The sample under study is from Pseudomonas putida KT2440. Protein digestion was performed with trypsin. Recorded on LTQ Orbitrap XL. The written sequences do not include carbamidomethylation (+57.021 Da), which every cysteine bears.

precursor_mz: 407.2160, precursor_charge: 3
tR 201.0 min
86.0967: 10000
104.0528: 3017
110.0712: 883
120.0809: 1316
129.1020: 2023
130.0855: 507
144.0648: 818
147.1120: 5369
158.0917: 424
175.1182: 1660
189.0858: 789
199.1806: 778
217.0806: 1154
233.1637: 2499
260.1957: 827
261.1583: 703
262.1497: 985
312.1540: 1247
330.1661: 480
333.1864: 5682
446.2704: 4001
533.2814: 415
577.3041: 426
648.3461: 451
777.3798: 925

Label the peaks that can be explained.
86.0967 Imm-L/I | 104.0528 Imm-M | 158.0917 y1-NH3 | 175.1182 y1 | 189.0858 a2 | 217.0806 b2 | 262.1497 y2 | 312.1540 b3-H2O | 330.1661 b3 | 333.1864 y3 | 446.2704 y4 | 577.3041 y5 | 648.3461 y6

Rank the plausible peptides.
1. DTLIEAMIASR (99%)

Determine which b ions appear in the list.
b2 and b3.

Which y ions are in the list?
y1, y2, y3, y4, y5 and y6.